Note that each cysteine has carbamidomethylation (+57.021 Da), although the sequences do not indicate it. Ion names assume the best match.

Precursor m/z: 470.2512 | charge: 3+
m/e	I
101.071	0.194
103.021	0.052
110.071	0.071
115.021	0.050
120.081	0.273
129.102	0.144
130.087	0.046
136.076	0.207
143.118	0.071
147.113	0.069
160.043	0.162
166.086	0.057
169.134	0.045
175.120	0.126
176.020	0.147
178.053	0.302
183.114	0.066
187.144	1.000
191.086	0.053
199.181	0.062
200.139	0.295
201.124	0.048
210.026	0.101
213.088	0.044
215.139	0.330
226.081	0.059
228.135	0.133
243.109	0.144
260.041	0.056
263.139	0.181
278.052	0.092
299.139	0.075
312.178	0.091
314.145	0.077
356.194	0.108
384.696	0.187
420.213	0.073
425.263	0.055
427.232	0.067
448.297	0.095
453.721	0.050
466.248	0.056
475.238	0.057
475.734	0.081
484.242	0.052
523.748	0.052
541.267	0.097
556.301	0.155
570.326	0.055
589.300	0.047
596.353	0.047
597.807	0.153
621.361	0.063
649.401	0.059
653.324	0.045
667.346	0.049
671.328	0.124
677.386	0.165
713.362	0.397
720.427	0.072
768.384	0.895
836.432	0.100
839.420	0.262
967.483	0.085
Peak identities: 101.07 [imm. Q] | 110.07 [imm. H] | 175.12 [y1] | 187.14 [a2] | 200.14 [int(LN-CO)] | 213.09 [int(PD)] | 215.14 [b2] | 228.14 [int(LN)] | 243.11 [int(NQ)] | 312.18 [y2] | 314.15 [int(NQA)] | 356.19 [int(LNQ)] | 384.70 [y6^2] | 420.21 [y7^2] | 425.26 [y3] | 427.23 [int(LNQA)] | 475.24 [y8-H2O^2] | 475.73 [y8-NH3^2] | 484.24 [y8^2] | 541.27 [y9^2] | 556.30 [y4] | 570.33 [b5] | 589.30 [y10-NH3^2] | 597.81 [y10^2] | 653.32 [y5-H2O] | 671.33 [y5] | 768.38 [y6] | 839.42 [y7] | 967.48 [y8]
Call: TLLNQAPDMLHR
Est. probability: 99%
Also possible: none
Modifications: none
Formula: C60H101N19O18S
Monoisotopic mass: 1407.7293 Da
Precursor mass error: +1.8 ppm
Matched intensity: 58%
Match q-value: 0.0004
Source protein: Ras GTPase-activating protein-binding protein 1 (G3BP1, Q13283)
Location: 21-32
Organism: Homo sapiens
Neutral mass: 1407.732 Da
Order taken from the database: T1-L2

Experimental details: Organism: Homo sapiens. Conditions of this sample: genotype: wild type. Proteins were digested with trypsin. Run on Orbitrap Exploris 480.